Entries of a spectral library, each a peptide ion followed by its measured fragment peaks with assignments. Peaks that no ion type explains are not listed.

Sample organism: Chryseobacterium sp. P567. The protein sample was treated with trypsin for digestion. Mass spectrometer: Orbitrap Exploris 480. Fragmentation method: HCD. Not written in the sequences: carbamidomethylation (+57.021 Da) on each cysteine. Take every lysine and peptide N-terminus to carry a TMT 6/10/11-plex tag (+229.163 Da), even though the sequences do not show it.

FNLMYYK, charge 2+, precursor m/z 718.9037
BEGIN PEAKS
230.170;100 [intact tag]
735.405;43 [b4]
491.281;39 [b2]
376.276;37 [y1]
702.402;35 [y3]
604.365;35 [b3]
539.339;32 [y2]
833.441;31 [y4]
898.467;29 [b5]
377.239;26 [b1]
1060.567;22 [y6]
576.370;22 [a3]
349.244;15 [a1]
710.390;13 [p-NH3++]
1061.537;13 [b6]
946.524;12 [y5]
136.075;9 [immonium Y]
870.473;8 [a5]
707.412;7 [a4]
463.286;7 [a2]
120.081;7 [immonium F]
1033.536;4 [a6]
228.134;3 [NL internal]
359.175;2 [NLM internal]
200.139;2 [NL-CO internal]
END PEAKS
How sure: almost certain, 99%

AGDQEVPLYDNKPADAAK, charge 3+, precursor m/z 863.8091
BEGIN PEAKS
636.887;100 [y8++]
230.170;97 [intact tag]
801.467;97 [y6]
829.424;84 [b6]
473.255;79 [b3]
518.349;79 [y3]
730.356;72 [b5]
880.994;71 [y12++]
894.979;43 [b12++]
1036.537;34 [b15++]
858.136;33 [p-NH3+++]
1317.651;29 [b10]
376.275;25 [y1]
301.207;16 [b1]
1059.085;15 [y15++]
601.313;14 [b4]
579.866;14 [y7++]
930.534;13 [y13++]
447.312;13 [y2]
702.361;13 [a5]
633.376;12 [y4]
273.212;11 [a1]
857.804;10 [p-H2O+++]
960.533;10 [PLYDNK internal]
1039.559;10 [b8]
1050.573;9 [y15-NH3++]
1760.990;9 [y12]
694.400;9 [y9++]
704.414;8 [y5]
1108.078;8 [y16-NH3++]
775.932;8 [y10++]
472.307;8 [NK internal]
1202.624;7 [b9]
1272.766;6 [y8]
1387.791;6 [y9]
628.373;6 [y8-NH3++]
1145.109;6 [y17++]
1107.577;5 [b17++]
1072.053;5 [b16++]
358.229;4 [b2]
1431.701;4 [b11]
489.234;4 [PLYD internal]
995.056;4 [y14++]
END PEAKS
How sure: almost certain, 99%

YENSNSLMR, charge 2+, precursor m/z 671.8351
BEGIN PEAKS
175.119;100 [y1]
230.170;89 [intact tag]
924.424;73 [b6]
1037.505;43 [b7]
950.434;38 [y8]
821.391;37 [y7]
837.389;31 [b5]
289.133;30 [y2-NH3]
393.234;30 [b1]
662.829;29 [p-H2O++]
906.411;27 [b6-H2O]
522.276;26 [b2]
723.350;26 [b4]
636.320;22 [b3]
663.321;19 [p-NH3++]
158.092;19 [y1-NH3]
1009.512;18 [a7]
896.425;14 [a6]
365.239;13 [a1]
1019.498;11 [b7-H2O]
707.350;10 [y6]
506.276;9 [y4]
306.159;9 [y2]
112.087;9 [immonium R-NH3]
494.281;8 [a2]
932.426;7 [y8-H2O]
705.341;7 [b4-H2O]
620.320;7 [y5]
1020.483;6 [b7-NH3]
603.294;6 [y5-NH3]
136.076;6 [immonium Y]
804.365;6 [y7-NH3]
695.357;5 [a4]
402.217;5 [y3-NH3]
END PEAKS
How sure: almost certain, 99%

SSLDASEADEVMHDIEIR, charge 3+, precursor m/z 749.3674
BEGIN PEAKS
230.170;100 [intact tag]
782.414;57 [y6]
632.345;57 [b4]
913.455;53 [y7]
110.071;53 [immonium H]
288.203;47 [y2]
645.356;45 [y5]
703.382;44 [b5]
1105.520;39 [b9]
530.328;38 [y4]
790.413;34 [b6]
1234.564;32 [b10]
919.453;31 [b7]
175.119;30 [y1]
391.711;29 [y6++]
772.404;25 [b6-H2O]
1012.526;21 [y8]
1256.590;14 [y10]
517.318;14 [b3]
1141.566;12 [y9]
858.884;11 [b14++]
562.283;11 [y9-H2O++]
END PEAKS
How sure: almost certain, 99%

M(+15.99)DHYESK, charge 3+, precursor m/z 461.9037
BEGIN PEAKS
136.076;100 [immonium Y]
230.170;71 [intact tag]
592.350;60 [y3]
110.071;50 [immonium H]
565.293;41 [b3-CH4SO]
428.234;37 [b2-CH4SO]
755.413;24 [y4]
629.292;20 [b3]
376.275;19 [y1]
315.149;15 [b3++]
440.572;15 [p-CH4SO+++]
574.339;15 [y3-H2O]
492.233;11 [b2]
END PEAKS
How sure: highly likely, 90%

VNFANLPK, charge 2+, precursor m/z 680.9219
BEGIN PEAKS
230.170;100 [intact tag]
473.328;41 [y2]
775.429;21 [b5]
376.276;20 [y1]
888.512;19 [b6]
120.081;14 [immonium F]
672.410;13 [p-NH3++]
329.239;12 [b1]
301.244;10 [a1]
1032.603;9 [y7]
443.282;9 [b2]
661.386;8 [b4]
700.454;7 [y4]
590.350;7 [b3]
771.492;6 [y5]
562.354;6 [a3]
860.515;5 [a6]
586.414;5 [y3]
END PEAKS
How sure: almost certain, 99%